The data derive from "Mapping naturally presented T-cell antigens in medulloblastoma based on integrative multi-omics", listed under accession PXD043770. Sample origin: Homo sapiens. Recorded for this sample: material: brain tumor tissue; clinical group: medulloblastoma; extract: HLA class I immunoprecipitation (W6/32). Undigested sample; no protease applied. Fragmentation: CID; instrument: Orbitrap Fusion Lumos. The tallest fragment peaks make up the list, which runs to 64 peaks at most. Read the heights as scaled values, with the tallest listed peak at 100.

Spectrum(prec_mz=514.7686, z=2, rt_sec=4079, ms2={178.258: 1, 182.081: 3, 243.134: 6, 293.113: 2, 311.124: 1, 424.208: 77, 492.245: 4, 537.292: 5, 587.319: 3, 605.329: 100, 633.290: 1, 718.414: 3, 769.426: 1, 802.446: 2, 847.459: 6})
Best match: VYSAAILEY [firm, 99%]
Molecular formula: C49H73N9O15; Calculated mass: 1027.5226 Da; Bond coverage: 4 of 8; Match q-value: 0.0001; Precursor neutral mass: 1027.523 Da; Order taken from the database: V1-A5
Fragment ions: y1 (182.081), y2 (311.124), y3 (424.208), y4 (537.292), b5 (492.245), b6 (605.329), b7 (718.414), b8 (847.459), y2-H2O (293.113), b6-H2O (587.319), internal-LE (243.134)